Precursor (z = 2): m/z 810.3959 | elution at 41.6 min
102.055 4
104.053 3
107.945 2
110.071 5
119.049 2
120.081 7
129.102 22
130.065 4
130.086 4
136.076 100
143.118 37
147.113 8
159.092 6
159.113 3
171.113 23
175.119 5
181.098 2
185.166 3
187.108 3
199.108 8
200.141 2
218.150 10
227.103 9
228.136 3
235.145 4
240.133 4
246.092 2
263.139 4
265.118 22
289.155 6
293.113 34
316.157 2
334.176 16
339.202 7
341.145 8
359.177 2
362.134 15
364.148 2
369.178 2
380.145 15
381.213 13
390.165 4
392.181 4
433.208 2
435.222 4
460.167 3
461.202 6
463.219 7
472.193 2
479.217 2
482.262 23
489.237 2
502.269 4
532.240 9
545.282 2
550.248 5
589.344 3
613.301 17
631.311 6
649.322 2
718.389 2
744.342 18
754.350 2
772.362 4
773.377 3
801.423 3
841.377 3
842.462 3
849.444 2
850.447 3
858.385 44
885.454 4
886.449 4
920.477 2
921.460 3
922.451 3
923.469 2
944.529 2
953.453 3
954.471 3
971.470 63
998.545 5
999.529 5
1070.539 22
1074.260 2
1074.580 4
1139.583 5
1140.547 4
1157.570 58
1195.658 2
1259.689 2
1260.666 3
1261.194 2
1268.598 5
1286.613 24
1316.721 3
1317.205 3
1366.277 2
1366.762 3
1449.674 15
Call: AVYESVLNMMTYAK
Match probability: 99%
Chemical formula: C72H114N16O22S2; Calculated mass: 1618.7735 Da; Error: +2.3 ppm; Intensity explained: 77%; Bond coverage: 12 of 13
Fragment matches: 102.055 = immonium E, 104.053 = immonium M, 129.102 = y1-18, 130.086 = y1-17, 136.076 = immonium Y, 143.118 = a2, 147.113 = y1, 159.113 = SV-28 internal, 171.113 = b2, 187.108 = SV internal, 200.141 = y2-18, 218.150 = y2, 228.136 = LN internal, 235.145 = VY-28 internal, 246.092 = NM internal, 263.139 = VY internal, 265.118 = TY internal, 293.113 = YE internal, 334.176 = b3, 359.177 = LNM internal, 362.134 = YES-18 internal, 380.145 = YES internal, 381.213 = y3, 392.181 = VYE internal, 435.222 = a4, 463.219 = b4, 479.217 = VYES internal, 482.262 = y4, 532.240 = b5-18, 550.248 = b5, 613.301 = y5, 631.311 = b6-18, 649.322 = b6, 744.342 = y6, 858.385 = y7, 953.453 = y8-18, 971.470 = y8, 1070.539 = y9, 1140.547 = y10-17, 1157.570 = y10, 1268.598 = y11-18, 1286.613 = y11, 1449.674 = y12

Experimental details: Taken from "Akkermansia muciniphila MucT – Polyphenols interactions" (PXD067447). Taxon: Akkermansia muciniphila ATCC BAA-835. The sample: strain: MucT (ATCC BAA-835); material: cells; medium: basal medium; treatment: vehicle control; time: 21 h. The protease used was trypsin. The instrument was Orbitrap Exploris 480, and the fragmentation method was HCD.